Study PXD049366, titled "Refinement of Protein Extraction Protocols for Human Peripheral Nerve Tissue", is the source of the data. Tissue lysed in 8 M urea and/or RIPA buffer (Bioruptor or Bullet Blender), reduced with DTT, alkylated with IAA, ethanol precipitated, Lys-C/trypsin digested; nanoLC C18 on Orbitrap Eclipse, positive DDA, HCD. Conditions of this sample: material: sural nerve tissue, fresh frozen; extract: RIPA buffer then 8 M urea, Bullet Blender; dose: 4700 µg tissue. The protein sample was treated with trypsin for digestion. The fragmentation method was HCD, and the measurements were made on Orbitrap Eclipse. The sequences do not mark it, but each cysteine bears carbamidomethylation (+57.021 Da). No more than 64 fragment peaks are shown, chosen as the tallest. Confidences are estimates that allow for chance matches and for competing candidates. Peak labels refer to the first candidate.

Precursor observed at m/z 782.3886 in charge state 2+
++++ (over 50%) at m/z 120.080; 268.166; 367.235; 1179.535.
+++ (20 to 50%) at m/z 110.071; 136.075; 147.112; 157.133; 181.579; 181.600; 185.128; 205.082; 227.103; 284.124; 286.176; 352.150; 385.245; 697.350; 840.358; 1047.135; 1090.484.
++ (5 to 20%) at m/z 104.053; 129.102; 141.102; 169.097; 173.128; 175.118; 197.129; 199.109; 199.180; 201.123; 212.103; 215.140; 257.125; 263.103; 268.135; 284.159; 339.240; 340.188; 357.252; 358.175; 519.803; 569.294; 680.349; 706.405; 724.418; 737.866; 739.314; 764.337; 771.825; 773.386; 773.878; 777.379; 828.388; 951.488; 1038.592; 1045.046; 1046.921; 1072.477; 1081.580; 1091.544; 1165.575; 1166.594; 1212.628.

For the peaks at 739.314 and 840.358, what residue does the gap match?
A difference of 101.044 is observed; it matches threonine (T), residue mass 101.048.

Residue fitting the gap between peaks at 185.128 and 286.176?
Observed 101.048, residue mass 101.048, matched to threonine (T).

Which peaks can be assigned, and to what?
120.080: F immonium
268.166: b3-18
1179.535: y10
367.235: b4-18
385.245: b4
286.176: b3
157.133: a2
227.103: int PE
840.358: y7
185.128: b2
205.082: y2
697.350: int PELTQQ
352.150: y3
173.128: int TV-28
340.188: int PEL
201.123: int TV
724.418: b7
1212.628: b11
1081.580: b10
773.386: prec-18^2
773.878: prec-17^2
197.129: int VP
263.103: int FD
199.109: int PE-28
569.294: int PELTQ
357.252: a4
215.140: int LT
257.125: int QQ
739.314: y6
104.053: M immonium
706.405: b7-18

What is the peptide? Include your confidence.
ALTVPELTQQMFDA
Match confidence: 99%
Close rivals: n/a

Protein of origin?
Tubulin beta-3 chain (TUBB3, Q13509), residues 283 to 296; the same sequence is also encoded elsewhere (other genes: 3).